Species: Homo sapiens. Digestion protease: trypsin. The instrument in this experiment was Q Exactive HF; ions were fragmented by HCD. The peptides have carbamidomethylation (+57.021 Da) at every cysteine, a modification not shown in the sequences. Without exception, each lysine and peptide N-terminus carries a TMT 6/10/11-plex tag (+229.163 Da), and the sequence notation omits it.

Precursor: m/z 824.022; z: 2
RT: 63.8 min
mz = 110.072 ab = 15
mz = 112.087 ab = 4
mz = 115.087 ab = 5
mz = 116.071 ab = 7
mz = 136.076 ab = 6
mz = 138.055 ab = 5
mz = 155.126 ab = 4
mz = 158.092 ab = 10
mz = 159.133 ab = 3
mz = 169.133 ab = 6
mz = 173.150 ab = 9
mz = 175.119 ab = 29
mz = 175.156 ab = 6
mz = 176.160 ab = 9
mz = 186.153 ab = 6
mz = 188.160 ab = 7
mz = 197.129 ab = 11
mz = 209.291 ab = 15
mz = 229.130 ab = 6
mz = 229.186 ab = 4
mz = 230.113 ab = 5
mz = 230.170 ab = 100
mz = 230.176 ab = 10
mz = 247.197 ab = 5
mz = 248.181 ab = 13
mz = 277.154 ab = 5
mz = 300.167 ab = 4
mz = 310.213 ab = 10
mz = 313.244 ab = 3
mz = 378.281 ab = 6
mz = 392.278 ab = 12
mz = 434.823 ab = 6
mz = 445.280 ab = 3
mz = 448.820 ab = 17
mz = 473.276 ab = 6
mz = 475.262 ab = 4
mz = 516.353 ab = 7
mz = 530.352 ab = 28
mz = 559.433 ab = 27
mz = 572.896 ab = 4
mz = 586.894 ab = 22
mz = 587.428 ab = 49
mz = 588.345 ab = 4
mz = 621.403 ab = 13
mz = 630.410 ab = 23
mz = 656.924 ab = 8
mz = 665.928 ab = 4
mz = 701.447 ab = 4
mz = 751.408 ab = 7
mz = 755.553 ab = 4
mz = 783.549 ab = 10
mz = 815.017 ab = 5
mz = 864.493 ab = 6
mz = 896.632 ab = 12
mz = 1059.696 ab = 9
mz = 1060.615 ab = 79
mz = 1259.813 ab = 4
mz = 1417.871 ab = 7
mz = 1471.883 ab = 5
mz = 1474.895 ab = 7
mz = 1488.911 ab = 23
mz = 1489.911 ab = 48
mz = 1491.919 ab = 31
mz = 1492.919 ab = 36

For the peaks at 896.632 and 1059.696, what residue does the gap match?
The step is 163.064; tyrosine (Y) has residue mass 163.063 and matches it.

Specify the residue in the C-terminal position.
Arginine, symbol R.

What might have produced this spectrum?
1. KPVIYLSAAAR, probability 99%

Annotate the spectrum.
112.087 R-NH3 immonium, 136.076 Y immonium, 158.092 y1-NH3+, 169.133 int(PV-CO), 175.119 y1+, 197.129 int(PV), 229.130 y2-NH3+, 230.113 int(SAA), 230.170 intact tag, 277.154 int(IY), 300.167 y3-NH3+, 310.213 int(PVI), 473.276 y9-H2O++, 475.262 y5+, 530.352 b5++, 559.433 a1+, 586.894 b6++, 587.428 b1+, 588.345 y6+, 621.403 b7-H2O++, 630.410 b7++, 656.924 b8-H2O++, 665.928 b8++, 701.447 b9++, 751.408 y7+, 755.553 a3+, 783.549 b3+, 815.017 precursor-H2O++, 864.493 y8+, 896.632 b4+, 1059.696 b5+, 1060.615 y10+, 1259.813 b7+

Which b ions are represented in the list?
b1, b3, b4, b5, b6, b7, b8 and b9.